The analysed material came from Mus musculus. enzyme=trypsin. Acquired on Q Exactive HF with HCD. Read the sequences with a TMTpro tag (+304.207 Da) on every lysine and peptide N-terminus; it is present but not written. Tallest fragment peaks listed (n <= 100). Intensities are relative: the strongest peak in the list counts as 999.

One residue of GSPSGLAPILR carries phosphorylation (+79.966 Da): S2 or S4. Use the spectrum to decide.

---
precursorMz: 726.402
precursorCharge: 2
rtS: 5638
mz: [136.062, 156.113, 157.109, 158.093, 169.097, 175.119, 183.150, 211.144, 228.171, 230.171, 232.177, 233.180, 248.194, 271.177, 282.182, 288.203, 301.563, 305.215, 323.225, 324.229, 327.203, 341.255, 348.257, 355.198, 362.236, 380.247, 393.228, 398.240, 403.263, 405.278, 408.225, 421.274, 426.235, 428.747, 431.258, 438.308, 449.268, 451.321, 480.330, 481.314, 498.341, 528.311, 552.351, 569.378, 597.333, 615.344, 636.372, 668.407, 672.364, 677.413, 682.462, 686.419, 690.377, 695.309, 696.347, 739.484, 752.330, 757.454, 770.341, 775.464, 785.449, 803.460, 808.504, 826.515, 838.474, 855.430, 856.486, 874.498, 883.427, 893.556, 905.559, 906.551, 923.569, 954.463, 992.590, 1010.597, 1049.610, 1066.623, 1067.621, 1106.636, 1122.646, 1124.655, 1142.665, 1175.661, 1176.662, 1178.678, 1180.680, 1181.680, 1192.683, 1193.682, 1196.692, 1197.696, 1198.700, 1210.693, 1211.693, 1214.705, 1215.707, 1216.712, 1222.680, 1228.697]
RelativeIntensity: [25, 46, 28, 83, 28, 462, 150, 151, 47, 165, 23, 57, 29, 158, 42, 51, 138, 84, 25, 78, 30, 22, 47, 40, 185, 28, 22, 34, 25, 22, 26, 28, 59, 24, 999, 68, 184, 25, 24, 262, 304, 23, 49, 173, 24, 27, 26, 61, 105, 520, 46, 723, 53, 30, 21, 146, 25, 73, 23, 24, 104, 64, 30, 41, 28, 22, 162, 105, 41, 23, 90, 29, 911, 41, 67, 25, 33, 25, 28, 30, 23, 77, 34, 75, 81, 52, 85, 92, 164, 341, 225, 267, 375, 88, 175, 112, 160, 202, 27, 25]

For y8 at 826.515 and y9 at 923.569, S2 gives a match and placement on S4 gives none. Result: site S2, GS(+79.97)PSGLAPILR.

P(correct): 99%
Marked peaks: b2-H3PO4 at 431.258, y9 at 923.569, p-H3PO4^2 at 677.413, y1 at 175.119, y4 at 498.341, y4-NH3 at 481.314, b1 at 362.236, y5 at 569.378, b7-H3PO4 at 856.486, y2-NH3 at 271.177, internal-PI at 211.144, internal-PI-CO at 183.150, y7 at 739.484, b5-H3PO4 at 672.364, b6-H3PO4 at 785.449, y9-H2O at 905.559, whole tag at 305.215, y1-NH3 at 158.093, internal-PIL at 324.229, y10-H3PO4 at 992.590, internal-PSGLA at 426.235, y2 at 288.203, y5-NH3 at 552.351, y6 at 682.462, internal-LAP at 282.182, b6 at 883.427, y8 at 826.515, b7 at 954.463, internal-PSGL at 355.198, b4-H2O at 695.309, y8-H2O at 808.504, b9-H3PO4 iso1 at 1067.621, internal-AP at 169.097, y1-H2O at 157.109, b4-H3PO4 at 615.344, b5-H2O at 752.330, b9-H3PO4 at 1066.623, y4-H2O at 480.330, b3-H3PO4 at 528.311, b5 at 770.341, a6 at 855.430